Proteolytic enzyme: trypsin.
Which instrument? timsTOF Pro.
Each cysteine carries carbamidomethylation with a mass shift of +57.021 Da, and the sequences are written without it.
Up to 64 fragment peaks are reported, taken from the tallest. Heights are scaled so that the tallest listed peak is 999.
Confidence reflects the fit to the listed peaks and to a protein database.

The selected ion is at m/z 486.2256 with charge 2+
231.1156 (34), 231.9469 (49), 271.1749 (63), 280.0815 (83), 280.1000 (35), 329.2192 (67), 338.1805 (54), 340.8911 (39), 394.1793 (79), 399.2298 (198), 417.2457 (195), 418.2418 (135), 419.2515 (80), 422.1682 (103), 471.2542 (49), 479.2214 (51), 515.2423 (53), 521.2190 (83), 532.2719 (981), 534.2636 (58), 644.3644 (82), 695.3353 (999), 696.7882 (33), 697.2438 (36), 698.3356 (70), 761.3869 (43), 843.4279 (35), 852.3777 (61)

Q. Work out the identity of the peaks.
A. y2-NH3 271.1749, y3-H2O 399.2298, y3 417.2457, b3-H2O 422.1682, y4-NH3 515.2423, y4 532.2719, y5 695.3353

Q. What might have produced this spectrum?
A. EFYDELR
How sure: 0.98

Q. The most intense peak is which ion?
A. m/z 695.3353: y5, the last 5 residues (YDELR), charge 1+.